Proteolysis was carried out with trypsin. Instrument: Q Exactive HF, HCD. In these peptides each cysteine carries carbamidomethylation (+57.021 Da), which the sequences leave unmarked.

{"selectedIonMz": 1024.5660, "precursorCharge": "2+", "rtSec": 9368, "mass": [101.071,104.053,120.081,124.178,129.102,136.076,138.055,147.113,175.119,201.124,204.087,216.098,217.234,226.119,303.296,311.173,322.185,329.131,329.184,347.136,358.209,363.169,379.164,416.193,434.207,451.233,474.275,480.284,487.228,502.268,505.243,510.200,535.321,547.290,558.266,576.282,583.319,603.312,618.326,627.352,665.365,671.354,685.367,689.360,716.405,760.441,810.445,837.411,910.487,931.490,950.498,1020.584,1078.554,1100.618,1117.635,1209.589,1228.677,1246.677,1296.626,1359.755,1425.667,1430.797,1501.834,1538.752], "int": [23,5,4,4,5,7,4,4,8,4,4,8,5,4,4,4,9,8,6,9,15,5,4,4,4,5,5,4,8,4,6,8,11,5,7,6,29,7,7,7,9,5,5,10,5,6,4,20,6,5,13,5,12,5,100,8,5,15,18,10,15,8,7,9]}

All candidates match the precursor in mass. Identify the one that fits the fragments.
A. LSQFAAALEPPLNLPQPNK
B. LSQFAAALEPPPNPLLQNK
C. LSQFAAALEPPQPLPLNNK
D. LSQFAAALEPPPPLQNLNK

A, that is, LSQFAAALEPPLNLPQPNK.

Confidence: 0.99
Peak assignments: 147.113: y1+; 358.209: y3+; 583.319: y5+; 810.445: y7+; 1020.584: y9+; 1117.635: y10+; 1246.677: y11+; 1359.755: y12+; 1430.797: y13+; 1501.834: y14+; 201.124: b2+; 329.184: b3+; 547.290: b5+; 618.326: b6+; 689.360: b7+; 931.490: b9+; 129.102: y1-H2O+; 1100.618: y10-NH3+; 1228.677: y11-H2O+; 311.173: b3-H2O+; 671.354: b7-H2O+; 216.098: int(SQ); 226.119: int(PQ); 363.169: int(SQF); 434.207: int(SQFA); 535.321: int(PPLNL); 101.071: immonium Q; 120.081: immonium F